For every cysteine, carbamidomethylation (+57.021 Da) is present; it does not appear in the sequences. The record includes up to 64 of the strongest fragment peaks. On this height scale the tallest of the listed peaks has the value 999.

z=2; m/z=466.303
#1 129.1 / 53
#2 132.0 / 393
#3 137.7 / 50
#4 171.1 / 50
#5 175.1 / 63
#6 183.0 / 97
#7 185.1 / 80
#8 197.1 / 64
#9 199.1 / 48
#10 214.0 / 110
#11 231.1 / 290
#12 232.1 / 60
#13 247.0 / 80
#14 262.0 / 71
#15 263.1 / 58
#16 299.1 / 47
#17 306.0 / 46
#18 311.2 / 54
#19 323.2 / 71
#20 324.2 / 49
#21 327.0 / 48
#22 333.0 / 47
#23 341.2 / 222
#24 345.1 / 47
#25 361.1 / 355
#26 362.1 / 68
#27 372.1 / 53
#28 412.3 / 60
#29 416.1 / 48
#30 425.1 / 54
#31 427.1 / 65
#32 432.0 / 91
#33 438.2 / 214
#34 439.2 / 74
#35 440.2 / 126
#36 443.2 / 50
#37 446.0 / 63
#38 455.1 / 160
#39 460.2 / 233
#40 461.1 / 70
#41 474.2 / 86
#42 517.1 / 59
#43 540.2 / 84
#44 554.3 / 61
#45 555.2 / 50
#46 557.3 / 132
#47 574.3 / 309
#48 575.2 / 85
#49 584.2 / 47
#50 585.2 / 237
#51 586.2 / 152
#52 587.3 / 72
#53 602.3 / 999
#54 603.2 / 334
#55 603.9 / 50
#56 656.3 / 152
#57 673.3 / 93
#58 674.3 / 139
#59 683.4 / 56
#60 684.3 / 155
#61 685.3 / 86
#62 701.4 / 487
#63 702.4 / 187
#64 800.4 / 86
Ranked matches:
1) KLVNFVVI: 0.99
Modifications: none
Molecular formula: C46H78N10O10
Matched intensity: 56%
Bond coverage: 5 of 7
Protein: Leucine--tRNA ligase (leuS, Q114V5)
Protein positions: 922-929
Measured neutral mass: 930.591 Da
Stretches of unproven order: K1-V3
Assigned peaks: 132.0 y1; 214.0 a2 or y2-NH3; 231.1 y2; 323.2 b3-H2O; 341.2 b3; 438.2 b4-NH3; 439.2 b4-NH3 M+1; 455.1 b4; 574.3 a5 or y5-NH3; 584.2 b5-H2O; 585.2 b5-NH3; 602.3 b5; 603.2 b5 M+1; 673.3 y6-NH3 or a6; 683.4 b6-H2O; 684.3 b6-NH3; 685.3 b6-NH3 M+1; 701.4 b6; 702.4 b6 M+1; 800.4 b7

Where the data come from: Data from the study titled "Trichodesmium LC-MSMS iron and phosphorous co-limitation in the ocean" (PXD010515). Species: Trichodesmium erythraeum IMS101. Digestion of the proteins employed trypsin. Note that the instrument was Orbitrap Fusion. Expect fragment mass errors of up to 0.5 m/z.